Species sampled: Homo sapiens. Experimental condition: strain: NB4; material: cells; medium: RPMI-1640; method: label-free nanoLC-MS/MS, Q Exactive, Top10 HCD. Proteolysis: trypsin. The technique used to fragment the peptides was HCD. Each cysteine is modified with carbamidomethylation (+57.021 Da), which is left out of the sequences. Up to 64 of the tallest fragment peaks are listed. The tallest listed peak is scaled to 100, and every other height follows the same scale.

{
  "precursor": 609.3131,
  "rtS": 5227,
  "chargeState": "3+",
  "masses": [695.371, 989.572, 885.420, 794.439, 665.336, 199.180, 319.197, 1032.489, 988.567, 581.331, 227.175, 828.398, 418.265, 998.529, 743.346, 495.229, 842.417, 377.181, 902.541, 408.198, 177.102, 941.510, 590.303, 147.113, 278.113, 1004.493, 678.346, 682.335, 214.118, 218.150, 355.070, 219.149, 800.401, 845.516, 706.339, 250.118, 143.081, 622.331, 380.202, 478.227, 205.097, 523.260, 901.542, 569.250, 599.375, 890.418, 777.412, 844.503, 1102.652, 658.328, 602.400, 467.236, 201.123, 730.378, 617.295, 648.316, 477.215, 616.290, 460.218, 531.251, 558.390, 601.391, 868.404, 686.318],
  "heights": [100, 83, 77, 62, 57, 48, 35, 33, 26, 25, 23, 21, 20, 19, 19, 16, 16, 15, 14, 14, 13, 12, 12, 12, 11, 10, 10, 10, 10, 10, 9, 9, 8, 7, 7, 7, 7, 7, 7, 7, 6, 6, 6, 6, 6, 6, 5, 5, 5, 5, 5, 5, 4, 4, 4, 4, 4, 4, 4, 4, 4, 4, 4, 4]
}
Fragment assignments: 147.11 y1, 218.15 y2, 319.20 y3, 418.27 y4, 581.33 y5, 695.37 y6, 794.44 y7, 941.51 y8, 998.53 y9, 143.08 b1, 214.12 b2, 408.20 b4, 495.23 b5, 665.34 b7, 828.40 b8, 885.42 b9, 1032.49 b10, 201.12 y2-NH3, 678.35 y6-NH3, 777.41 y7-NH3, 477.22 b5-H2O, 590.30 b6-H2O, 380.20 a4, 467.24 a5, 800.40 a8, 1004.49 a10, 177.10 internal GF-CO, 205.10 internal GF, 250.12 internal NY-CO, 278.11 internal NY, 377.18 internal VNY, 478.23 internal NYVT
Assignment: [Carbamyl]-VAGHSLGYGFVNYVTAK, 99%
Formula: C84H124N22O24 | Theoretical neutral mass: 1824.9159 Da | Mass error: +0.9 ppm | Share of listed intensity explained: 64% | Bond coverage: 14 of 16 | Organism: Homo sapiens | Residues the ladder does not order: G3-H4, L6-G7